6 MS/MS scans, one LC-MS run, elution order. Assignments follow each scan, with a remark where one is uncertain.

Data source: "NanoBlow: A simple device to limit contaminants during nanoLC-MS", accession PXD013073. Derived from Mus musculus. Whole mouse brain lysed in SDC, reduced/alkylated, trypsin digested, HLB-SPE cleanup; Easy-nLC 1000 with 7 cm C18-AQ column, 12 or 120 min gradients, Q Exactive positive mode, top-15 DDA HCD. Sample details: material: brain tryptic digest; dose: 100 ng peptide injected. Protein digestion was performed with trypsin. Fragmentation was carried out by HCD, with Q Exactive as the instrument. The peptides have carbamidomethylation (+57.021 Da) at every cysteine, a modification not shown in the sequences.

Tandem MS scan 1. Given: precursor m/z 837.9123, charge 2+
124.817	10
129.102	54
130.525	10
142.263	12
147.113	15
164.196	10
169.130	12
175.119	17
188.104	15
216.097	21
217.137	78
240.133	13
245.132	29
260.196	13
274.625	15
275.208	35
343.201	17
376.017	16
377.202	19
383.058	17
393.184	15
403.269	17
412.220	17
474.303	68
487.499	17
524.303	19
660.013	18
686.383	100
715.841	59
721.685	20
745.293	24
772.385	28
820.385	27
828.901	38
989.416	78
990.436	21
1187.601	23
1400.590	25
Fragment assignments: [(129.102, "y1-H2O"), (147.113, "y1"), (217.137, "a2"), (245.132, "b2"), (275.208, "y2"), (403.269, "y3"), (474.303, "y4"), (686.383, "y6"), (715.841, "y13++"), (772.385, "y14++"), (828.901, "parent-H2O++"), (989.416, "b9"), (1400.590, "b13")]
Candidates:
1) MLGGEEEKDPDAQKK (firm, 99%)

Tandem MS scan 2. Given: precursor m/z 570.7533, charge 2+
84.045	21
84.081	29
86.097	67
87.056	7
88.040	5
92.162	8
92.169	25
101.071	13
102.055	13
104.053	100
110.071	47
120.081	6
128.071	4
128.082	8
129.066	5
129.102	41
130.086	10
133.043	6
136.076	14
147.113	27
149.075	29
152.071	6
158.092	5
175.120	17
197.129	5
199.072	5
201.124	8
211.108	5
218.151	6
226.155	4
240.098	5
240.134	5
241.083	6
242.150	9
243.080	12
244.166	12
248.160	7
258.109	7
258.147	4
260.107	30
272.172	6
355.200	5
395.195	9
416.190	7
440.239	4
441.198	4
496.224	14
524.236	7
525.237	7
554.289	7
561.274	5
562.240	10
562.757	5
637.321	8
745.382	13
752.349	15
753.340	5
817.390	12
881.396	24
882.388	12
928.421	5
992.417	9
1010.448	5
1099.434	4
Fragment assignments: [(84.045, "imm E-H2O"), (84.081, "imm K-NH3"), (86.097, "imm L/I"), (88.040, "imm D"), (101.071, "imm Q"), (102.055, "imm E"), (104.053, "imm M"), (129.102, "y1-H2O"), (130.086, "y1-NH3"), (147.113, "y1"), (240.098, "int QE-H2O"), (243.080, "b2-NH3"), (248.160, "y2"), (258.109, "int QE"), (260.107, "b2"), (395.195, "y3"), (441.198, "y7++"), (496.224, "y8-H2O++"), (524.236, "y4"), (562.240, "parent-NH3++"), (637.321, "y5"), (752.349, "y6"), (817.390, "y7-CH4SO"), (881.396, "y7"), (992.417, "y8-NH3")]
Candidates:
1) MQEDIEM(ox)TK (firm, 99%)

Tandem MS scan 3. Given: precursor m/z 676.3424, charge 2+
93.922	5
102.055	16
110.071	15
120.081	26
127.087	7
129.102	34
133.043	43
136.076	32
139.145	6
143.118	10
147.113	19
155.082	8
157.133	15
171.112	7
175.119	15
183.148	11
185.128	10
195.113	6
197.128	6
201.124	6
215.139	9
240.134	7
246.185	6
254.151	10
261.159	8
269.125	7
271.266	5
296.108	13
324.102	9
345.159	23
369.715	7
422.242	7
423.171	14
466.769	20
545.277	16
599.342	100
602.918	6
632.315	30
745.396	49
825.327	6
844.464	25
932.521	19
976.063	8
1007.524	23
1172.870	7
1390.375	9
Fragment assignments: [(133.043, "imm C(cam)"), (136.076, "imm Y"), (157.133, "a2"), (175.119, "y1"), (185.128, "b2"), (345.159, "b3"), (423.171, "int CYV"), (545.277, "y5"), (632.315, "y6"), (745.396, "y7"), (844.464, "y8"), (1007.524, "y9")]
Candidates:
1) ALCYVISGQGQR (firm, 99%)

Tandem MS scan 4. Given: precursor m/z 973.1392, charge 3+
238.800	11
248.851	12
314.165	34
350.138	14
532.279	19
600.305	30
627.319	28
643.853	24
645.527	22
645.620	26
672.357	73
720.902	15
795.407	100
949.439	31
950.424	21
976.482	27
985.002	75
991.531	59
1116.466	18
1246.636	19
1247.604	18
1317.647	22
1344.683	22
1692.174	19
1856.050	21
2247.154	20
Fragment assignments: [(314.165, "y7++"), (350.138, "b3"), (600.305, "int PLPYE"), (627.319, "y7"), (672.357, "y15++"), (795.407, "y9"), (949.439, "b8"), (976.482, "y22-NH3++"), (985.002, "y22++"), (991.531, "y11"), (1246.636, "y14")]
Candidates:
1) EGYPLPYEPPATDGSPGPTPVPAPGPGSGR (tentative, 60%)

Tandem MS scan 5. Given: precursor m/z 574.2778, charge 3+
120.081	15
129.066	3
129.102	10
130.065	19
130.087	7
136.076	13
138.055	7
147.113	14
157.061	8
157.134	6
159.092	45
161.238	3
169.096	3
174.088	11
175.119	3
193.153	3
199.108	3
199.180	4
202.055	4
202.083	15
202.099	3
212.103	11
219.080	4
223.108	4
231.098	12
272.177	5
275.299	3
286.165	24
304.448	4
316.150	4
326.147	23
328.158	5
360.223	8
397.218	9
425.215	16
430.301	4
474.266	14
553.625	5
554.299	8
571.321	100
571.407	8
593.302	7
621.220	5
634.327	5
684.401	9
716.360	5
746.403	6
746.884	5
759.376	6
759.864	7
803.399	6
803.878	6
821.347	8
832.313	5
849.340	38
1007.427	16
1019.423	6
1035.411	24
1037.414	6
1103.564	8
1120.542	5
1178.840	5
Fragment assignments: [(120.081, "imm F"), (129.102, "y1-H2O"), (130.087, "y1-NH3"), (147.113, "y1"), (159.092, "imm W"), (174.088, "a2"), (202.083, "b2"), (212.103, "int PN"), (286.165, "y5++"), (326.147, "int PNN"), (360.223, "y3"), (425.215, "int PNNV"), (474.266, "y4"), (554.299, "y5-NH3"), (571.321, "y5"), (684.401, "y6"), (803.878, "y13++"), (1037.414, "b8")]
Candidates:
1) NSNCFVEWIPNNVK (firm, 99%)

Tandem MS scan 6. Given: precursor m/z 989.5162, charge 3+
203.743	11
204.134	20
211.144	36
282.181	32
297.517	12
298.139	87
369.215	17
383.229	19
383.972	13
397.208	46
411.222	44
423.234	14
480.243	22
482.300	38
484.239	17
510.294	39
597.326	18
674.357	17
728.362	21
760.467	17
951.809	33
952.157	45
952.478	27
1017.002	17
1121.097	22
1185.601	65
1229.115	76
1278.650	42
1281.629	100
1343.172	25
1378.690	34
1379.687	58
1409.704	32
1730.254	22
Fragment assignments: [(204.134, "y2"), (211.144, "b2"), (282.181, "b3"), (298.139, "int PAE"), (383.229, "a4"), (397.208, "int PAEV"), (411.222, "b4"), (480.243, "y4"), (484.239, "int PAEVS"), (510.294, "b5"), (597.326, "b6"), (728.362, "y6"), (951.809, "y25+++"), (1185.601, "y20++"), (1229.115, "y21++"), (1278.650, "y22++"), (1281.629, "y11"), (1343.172, "y23++"), (1378.690, "y24++")]
Candidates:
1) LPAEVSPINYSLCLKPDLLDFTFEGK (good, 90%)